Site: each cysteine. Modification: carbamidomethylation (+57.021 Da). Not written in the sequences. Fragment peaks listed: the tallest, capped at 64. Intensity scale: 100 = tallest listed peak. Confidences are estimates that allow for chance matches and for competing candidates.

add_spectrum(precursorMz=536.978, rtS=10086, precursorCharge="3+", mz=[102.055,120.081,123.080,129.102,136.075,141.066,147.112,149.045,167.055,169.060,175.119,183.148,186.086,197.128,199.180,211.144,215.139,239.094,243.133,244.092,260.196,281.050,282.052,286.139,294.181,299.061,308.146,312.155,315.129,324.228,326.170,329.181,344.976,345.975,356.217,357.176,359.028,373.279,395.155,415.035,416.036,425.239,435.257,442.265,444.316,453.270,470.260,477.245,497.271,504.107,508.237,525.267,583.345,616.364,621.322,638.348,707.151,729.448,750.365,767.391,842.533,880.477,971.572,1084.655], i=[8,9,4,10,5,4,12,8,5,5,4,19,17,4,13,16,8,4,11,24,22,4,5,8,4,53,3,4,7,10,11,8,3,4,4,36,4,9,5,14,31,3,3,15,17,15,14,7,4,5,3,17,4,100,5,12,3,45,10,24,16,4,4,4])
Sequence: ANEPILELLGDALLK
Probability: 99%
Also possible: none found
Mods: none | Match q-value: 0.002
Matched peaks: 147.112 [y1]; 260.196 [y2]; 373.279 [y3]; 444.316 [y4]; 616.364 [y6]; 729.448 [y7]; 842.533 [y8]; 971.572 [y9]; 1084.655 [y10]; 186.086 [b2]; 315.129 [b3]; 525.267 [b5]; 638.348 [b6]; 767.391 [b7]; 880.477 [b8]; 129.102 [y1-H2O]; 169.060 [b2-NH3]; 395.155 [b4-NH3]; 508.237 [b5-NH3]; 621.322 [b6-NH3]; 750.365 [b7-NH3]; 497.271 [a5]; 183.148 [internal PI-CO]; 211.144 [internal PI]; 215.139 [internal LE-CO]; 243.133 [internal LE]; 244.092 [internal NE]; 286.139 [internal LGD]; 324.228 [internal PIL]; 356.217 [internal ILE]; 357.176 [internal LGDA]; 453.270 [internal EPIL]; 102.055 [imm. E]

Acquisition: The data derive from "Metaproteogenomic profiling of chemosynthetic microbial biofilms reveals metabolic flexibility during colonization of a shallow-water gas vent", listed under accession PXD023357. Conditions of this sample: organism: microbial mat metagenome (Epsilon- and Gammaproteobacteria); material: filamentous microbial biofilm; setting: shallow-water marine gas vent, about 3 m depth; extract: total protein, Laemmli buffer and urea, in-gel trypsin digest; method: label-free nanoLC-MS/MS, C18, Q Exactive HF, data-dependent acquisition. The proteins had been digested by trypsin.